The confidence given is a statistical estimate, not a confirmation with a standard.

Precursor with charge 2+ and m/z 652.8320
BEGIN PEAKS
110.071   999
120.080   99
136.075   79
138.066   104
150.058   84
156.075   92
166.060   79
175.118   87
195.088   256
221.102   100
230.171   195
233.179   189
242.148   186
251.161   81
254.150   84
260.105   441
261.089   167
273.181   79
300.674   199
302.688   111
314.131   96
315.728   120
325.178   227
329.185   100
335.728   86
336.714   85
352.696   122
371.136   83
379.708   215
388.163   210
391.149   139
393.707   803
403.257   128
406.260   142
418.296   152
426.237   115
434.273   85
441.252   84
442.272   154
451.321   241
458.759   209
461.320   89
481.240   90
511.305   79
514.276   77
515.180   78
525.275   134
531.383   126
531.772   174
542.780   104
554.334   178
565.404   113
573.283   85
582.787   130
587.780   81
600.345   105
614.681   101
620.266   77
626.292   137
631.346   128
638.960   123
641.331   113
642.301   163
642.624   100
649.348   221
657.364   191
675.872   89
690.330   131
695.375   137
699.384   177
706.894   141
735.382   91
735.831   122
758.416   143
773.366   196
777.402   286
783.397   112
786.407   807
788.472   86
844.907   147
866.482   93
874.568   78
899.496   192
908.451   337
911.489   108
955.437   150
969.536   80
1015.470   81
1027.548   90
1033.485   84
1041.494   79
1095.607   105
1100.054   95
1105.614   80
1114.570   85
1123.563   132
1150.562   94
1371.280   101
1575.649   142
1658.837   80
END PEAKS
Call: [TMTpro]-HSAGELQQM, confident
Modifications: a TMTpro tag on the N-terminus; Molecular formula: C48[13C]7H90N14[15N]2O18S; Calculated mass: 1303.6515 Da; Share of listed intensity explained: 30%; Peptide ends: one end was not made by the enzyme
Peak identities: imm(H) (110.071); b(5)+ (786.407); b(5)++ (393.707); y(2)-H2O+ (260.105); y(3)-H2O+ (388.163); b(6)+ (899.496); b(4)+ (657.364); y(2)-NH3+ (261.089); b(1)+ (442.272); a(5)+ (758.416); b(3)+ (600.345); b(4)++ (329.185); b(7)+ (1027.548); y(1)+ (150.058); b(7)++ (514.276)

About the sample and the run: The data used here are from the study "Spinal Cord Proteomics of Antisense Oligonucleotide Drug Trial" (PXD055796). The sample is from Homo sapiens. Sample details: run type: fraction series; material: spinal cord tissue; extract: high-pH reversed-phase peptide fraction; fraction: 43. Proteins were cut into peptides with trypsin. These are HCD spectra acquired on Orbitrap Astral.